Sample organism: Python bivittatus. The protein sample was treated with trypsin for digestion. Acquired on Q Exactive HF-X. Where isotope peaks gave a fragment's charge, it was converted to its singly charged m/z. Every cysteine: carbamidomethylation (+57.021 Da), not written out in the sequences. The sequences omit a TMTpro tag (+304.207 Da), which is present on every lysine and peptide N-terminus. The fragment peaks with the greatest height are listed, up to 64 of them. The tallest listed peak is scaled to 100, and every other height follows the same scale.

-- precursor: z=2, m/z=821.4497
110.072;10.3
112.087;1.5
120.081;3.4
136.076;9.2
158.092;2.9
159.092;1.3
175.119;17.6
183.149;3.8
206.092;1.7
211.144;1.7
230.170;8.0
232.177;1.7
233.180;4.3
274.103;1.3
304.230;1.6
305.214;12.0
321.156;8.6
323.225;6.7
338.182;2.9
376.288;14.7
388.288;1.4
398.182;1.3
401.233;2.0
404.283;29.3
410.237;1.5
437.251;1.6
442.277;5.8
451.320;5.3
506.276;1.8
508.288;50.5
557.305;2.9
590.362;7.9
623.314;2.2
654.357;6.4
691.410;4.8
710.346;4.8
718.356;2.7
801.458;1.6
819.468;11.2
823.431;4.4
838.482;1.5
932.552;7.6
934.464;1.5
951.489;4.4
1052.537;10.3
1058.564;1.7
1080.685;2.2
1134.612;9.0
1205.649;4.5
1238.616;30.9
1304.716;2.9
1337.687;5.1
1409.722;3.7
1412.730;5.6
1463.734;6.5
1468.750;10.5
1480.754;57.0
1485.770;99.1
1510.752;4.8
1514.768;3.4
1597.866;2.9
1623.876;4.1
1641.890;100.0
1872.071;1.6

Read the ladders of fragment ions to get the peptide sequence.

The precursor has m/z 821.4497 and charge 2+, which gives a neutral mass of 1640.885 Da.

y series read C-terminus first; origin at water plus a proton (19.018):
y1 175.119: +156.101 = R
y2 338.182: +163.063 = Y
y3 437.251: +99.069 = V
y4 508.288: +71.037 = A
y5 623.314: +115.026 = D
y6 710.346: +87.032 = S
y7 823.431: +113.085 = L/I
y8 951.489: +128.058 = Q
y9 1052.537: +101.048 = T
y10 1238.616: +186.079 = W
The gap from the last y ion to the whole peptide (MH+) is 403.28, which corresponds to V with the terminal +304.21

The b series goes from the N-terminus, and its starting value is a proton (1.007):
b1 404.283: +403.276 = V with the terminal +304.21
b2 590.362: +186.079 = W
b3 691.410: +101.048 = T
b4 819.468: +128.058 = Q
b5 932.552: +113.084 = L/I
b7 1134.612: +202.060 = possibly A + M, or D + S
b8 1205.649: +71.037 = A
b9 1304.716: +99.067 = V
Delta mass, final b ion to full peptide (MH+ minus water): 319.17 = possibly R + Y

Peptide match VWTQISDAVYR; calc. mass 1640.885 Da. The steps do not tell L from I, so the letters chosen there are not shown by the ladders.

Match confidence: 99%
Peak assignments:
m/z 112.087: R-NH3 immonium
m/z 136.076: Y immonium
m/z 158.092: y1-NH3
m/z 159.092: W immonium
m/z 175.119: y1
m/z 274.103: internal SDA
m/z 305.214: whole tag
m/z 321.156: y2-NH3
m/z 338.182: y2
m/z 376.288: a1
m/z 404.283: b1
m/z 437.251: y3
m/z 508.288: y4
m/z 590.362: b2
m/z 623.314: y5
m/z 691.410: b3
m/z 710.346: y6
m/z 801.458: b4-H2O
m/z 819.468: b4
m/z 823.431: y7
m/z 932.552: b5
m/z 934.464: y8-NH3
m/z 951.489: y8
m/z 1052.537: y9
m/z 1134.612: b7
m/z 1205.649: b8
m/z 1238.616: y10
m/z 1304.716: b9
m/z 1641.890: precursor